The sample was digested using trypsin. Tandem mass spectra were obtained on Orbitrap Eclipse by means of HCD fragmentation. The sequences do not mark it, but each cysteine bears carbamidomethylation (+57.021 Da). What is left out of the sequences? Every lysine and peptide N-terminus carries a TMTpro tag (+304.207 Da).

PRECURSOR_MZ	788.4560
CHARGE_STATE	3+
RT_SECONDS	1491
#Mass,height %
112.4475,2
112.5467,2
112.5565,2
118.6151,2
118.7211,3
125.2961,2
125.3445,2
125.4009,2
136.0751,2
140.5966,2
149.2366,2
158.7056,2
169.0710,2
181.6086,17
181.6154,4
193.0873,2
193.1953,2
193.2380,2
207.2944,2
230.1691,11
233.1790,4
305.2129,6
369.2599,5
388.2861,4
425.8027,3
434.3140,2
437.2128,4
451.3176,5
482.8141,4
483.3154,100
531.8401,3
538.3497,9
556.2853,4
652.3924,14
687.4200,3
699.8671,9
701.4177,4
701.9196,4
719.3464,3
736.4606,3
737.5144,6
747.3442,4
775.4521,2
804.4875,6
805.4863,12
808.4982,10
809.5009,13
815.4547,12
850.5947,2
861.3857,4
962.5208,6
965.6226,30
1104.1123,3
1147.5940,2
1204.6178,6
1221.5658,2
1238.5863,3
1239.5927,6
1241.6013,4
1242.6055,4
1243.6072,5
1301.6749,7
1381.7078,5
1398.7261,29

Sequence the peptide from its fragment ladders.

The precursor's neutral mass is 2362.346 Da, given m/z 788.4560 and charge 3+.

y series, C-terminal residue first, counted from water plus a proton (19.018):
y1 451.3176: +432.2998 = K(+304.21)
y2 538.3497: +87.0321 = S
y3 652.3924: +114.0427 = N
y4 815.4547: +163.0623 = Y
y5 962.5208: +147.0661 = F
y7 1147.5940: +185.0732 = a gap consistent with A + N, or G + Q
y8 1204.6178: +57.0238 = G
y9 1301.6749: +97.0571 = P
y10 1398.7261: +97.0512 = P
Taking the last y ion from MH+ leaves 964.63 = a gap of unknown composition

b ladder as read from the N-terminus, with a proton (1.007) as the base:
b1 737.5144: +736.5071 = K(+304.21) with the terminal +304.21
b2 850.5947: +113.0803 = L/I
b3 965.6226: +115.0279 = D

Together the steps give KLDPPG<gap 185.0732>FYNSK, with each open stretch written as its mass. L stands for leucine or isoleucine, which have the same mass.

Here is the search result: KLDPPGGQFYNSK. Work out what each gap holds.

185.0732 = GQ (calculated 185.080)
Whole peptide: calculated 2362.347 Da, measured 2362.346.

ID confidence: 0.99
Marked peaks:
immonium Y 136.08
intact tag 305.21
b1++ 369.26
b2++ 425.80
PPGGQ internal 437.21
y1+ 451.32
b3++ 483.32
b4++ 531.84
y2+ 538.35
y3+ 652.39
y10++ 699.87
b8++ 701.42
b8++ isotope 701.92
b1+ 737.51
y4+ 815.45
b2+ 850.59
y5+ 962.52
b3+ 965.62
y7+ 1147.59
y8+ 1204.62
y9+ 1301.67
y10-NH3+ 1381.71
y10+ 1398.73